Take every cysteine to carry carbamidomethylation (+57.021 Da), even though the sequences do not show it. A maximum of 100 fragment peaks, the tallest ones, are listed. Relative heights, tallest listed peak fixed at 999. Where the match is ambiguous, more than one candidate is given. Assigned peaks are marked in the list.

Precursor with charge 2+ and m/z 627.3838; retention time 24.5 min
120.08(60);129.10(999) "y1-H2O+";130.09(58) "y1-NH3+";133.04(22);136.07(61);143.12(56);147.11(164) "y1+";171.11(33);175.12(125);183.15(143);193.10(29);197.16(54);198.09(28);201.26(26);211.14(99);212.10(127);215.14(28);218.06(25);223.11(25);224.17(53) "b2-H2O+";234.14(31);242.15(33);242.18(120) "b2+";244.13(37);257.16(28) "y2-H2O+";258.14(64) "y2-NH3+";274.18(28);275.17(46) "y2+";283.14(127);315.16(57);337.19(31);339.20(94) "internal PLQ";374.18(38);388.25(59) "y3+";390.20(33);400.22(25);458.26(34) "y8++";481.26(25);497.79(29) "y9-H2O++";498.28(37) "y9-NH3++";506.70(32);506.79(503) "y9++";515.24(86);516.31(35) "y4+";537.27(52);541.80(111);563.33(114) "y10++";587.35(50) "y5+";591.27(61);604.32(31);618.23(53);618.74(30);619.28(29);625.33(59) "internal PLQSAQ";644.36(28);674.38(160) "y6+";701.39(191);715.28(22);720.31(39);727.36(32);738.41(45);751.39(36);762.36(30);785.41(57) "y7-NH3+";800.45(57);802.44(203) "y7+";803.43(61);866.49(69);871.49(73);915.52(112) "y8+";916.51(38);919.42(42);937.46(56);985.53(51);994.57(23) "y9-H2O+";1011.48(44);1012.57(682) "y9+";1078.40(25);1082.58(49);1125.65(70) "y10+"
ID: KLPLQSAQLQK (99%)
PTMs: none | Monoisotopic mass: 1252.7503 Da | Error: +2.2 ppm | Cleavages seen: 10 of 10 | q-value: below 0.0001 | Protein: Nonsense-mediated mRNA decay factor SMG8 (smg-8, O62301) | Protein positions: 776-786 | Order taken from the database: none

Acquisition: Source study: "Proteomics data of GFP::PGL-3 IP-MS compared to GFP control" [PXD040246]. This one is from Caenorhabditis elegans. Experimental condition: material: embryos; treatment: heat stress (26 °C); extract: GFP-Trap immunoprecipitation. Peptides were produced with trypsin as the protease. Spectra were recorded on Orbitrap Exploris 480 using HCD fragmentation.